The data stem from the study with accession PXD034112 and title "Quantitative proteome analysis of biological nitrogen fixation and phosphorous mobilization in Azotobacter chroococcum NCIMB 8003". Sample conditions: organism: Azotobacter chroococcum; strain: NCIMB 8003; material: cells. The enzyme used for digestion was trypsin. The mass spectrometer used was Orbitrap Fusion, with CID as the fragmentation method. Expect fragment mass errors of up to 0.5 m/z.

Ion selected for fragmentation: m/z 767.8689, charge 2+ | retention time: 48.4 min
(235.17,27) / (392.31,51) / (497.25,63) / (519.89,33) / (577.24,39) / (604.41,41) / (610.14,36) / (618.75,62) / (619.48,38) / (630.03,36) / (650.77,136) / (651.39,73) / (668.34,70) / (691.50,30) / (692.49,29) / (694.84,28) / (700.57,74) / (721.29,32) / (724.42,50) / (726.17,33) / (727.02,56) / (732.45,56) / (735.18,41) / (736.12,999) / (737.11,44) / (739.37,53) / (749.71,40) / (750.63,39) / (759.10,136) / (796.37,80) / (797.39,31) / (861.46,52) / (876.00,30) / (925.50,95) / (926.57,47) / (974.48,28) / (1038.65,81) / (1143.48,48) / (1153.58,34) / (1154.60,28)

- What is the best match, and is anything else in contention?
  SFFDLEKM(+15.99)ESASK (near certain, 99%)

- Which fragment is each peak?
  235.17 [b2], 392.31 [y4], 497.25 [b4], 519.89 [y9++], 650.77 [y11++], 668.34 [y6], 721.29 [b6-H2O], 724.42 [y12++], 739.37 [b6], 759.10 [precursor-H2O++], 796.37 [y7], 797.39 [y7 isotope], 925.50 [y8], 926.57 [y8 isotope], 1038.65 [y9], 1143.48 [b9], 1153.58 [y10], 1154.60 [y10 isotope]

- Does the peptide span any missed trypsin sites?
  Uncut after K7; total 1.

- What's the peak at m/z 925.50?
  The peak at m/z 925.50 is y8: the last 8 residues (EKMESASK), charge 1+.